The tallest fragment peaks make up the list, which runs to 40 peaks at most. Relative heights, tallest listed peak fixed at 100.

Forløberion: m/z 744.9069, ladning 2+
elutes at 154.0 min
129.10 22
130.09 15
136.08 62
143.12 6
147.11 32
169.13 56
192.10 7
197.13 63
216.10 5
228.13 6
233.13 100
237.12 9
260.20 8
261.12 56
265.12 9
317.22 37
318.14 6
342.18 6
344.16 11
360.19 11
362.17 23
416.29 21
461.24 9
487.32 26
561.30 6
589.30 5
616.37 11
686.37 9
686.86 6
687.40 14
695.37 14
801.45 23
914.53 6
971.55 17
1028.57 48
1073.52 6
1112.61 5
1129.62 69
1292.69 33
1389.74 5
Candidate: VPYTGGLNAEAVGLK
Match confidence: 99%
PTMs: none | Formula: C67H109N17O21 | Monoisotopic mass: 1487.7984 Da | Error: +0.6 ppm | Organism: Bordetella bronchiseptica | Observed mass: 1487.799 Da
Peak labels: 129.10: y1-H2O+, 130.09: y1-NH3+, 136.08: immonium Y, 147.11: y1+, 169.13: a2+, 197.13: b2+, 216.10: internal TGG, 228.13: internal LN, 233.13: internal PY-CO, 237.12: internal YT-CO, 260.20: y2+, 261.12: internal PY, 265.12: internal YT, 317.22: y3+, 342.18: b3-H2O+, 344.16: internal PYT-H2O, 360.19: b3+, 362.17: internal PYT, 416.29: y4+, 461.24: b4+, 487.32: y5+, 589.30: internal PYTGGL, 616.37: y6+, 686.37: y14-H2O++, 686.86: y14-NH3++, 687.40: y7+, 695.37: y14++, 801.45: y8+, 914.53: y9+, 971.55: y10+, 1028.57: y11+, 1073.52: b11+, 1129.62: y12+, 1292.69: y13+, 1389.74: y14+

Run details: Species of origin: Bordetella bronchiseptica. Conditions of this sample: material: cells; medium: Stainer-Scholte medium. Digestion enzyme: trypsin. Measurements were performed with Q Exactive as the instrument.